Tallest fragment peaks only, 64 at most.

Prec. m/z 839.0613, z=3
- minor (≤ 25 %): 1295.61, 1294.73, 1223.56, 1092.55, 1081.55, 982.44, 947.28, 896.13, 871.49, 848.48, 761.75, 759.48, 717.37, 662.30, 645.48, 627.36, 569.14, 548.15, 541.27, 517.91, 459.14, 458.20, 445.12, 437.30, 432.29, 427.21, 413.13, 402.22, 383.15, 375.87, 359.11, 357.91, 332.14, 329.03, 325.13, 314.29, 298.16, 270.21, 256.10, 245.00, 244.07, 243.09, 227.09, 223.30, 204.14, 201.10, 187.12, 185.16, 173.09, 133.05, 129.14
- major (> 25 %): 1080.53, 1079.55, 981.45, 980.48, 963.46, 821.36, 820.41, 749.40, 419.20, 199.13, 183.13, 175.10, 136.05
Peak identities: imm Y at 136.05, a2+ at 173.09, y1+ at 175.10, b2-H2O+ at 183.13, b2+ at 201.10, b3-H2O+ at 270.21, b4-H2O+ at 383.15, y3-NH3+ at 402.22, y3+ at 419.20, y4+ at 548.15, b6-H2O+ at 627.36, y5+ at 662.30, y6+ at 749.40, b14-H2O++ at 759.48, y7+ at 820.41, y7+ iso1 at 821.36, b15++ at 848.48, b8+ at 871.49, y8+ at 980.48, y8+ iso1 at 981.45, y9+ at 1079.55
Putative peptide: VTSLDELLEGESYVC(+57.02)ASNEPFR
Probability: 0.99
Mods: carbamidomethylation on C15 | Calculated monoisotopic mass: 2514.1584 Da | Error: +1.4 ppm | Intensity explained: 51% | Backbone bonds with an ion: 10 of 21 | Protein's organism: Rattus norvegicus | Order not shown by the fragments: V1-T2, S3-L8, E9-Y13, P20-F21

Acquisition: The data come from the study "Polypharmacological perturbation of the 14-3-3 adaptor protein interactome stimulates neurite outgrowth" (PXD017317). The biological source of the sample is Rattus norvegicus. Experimental condition: material: cortical neuron lysate; time: 7 days in vitro; extract: GST-14-3-3 epsilon pull-down. Digestion enzyme: trypsin. Spectrometer: Orbitrap Fusion. MS2 resolution: low (0.5 m/z tolerance).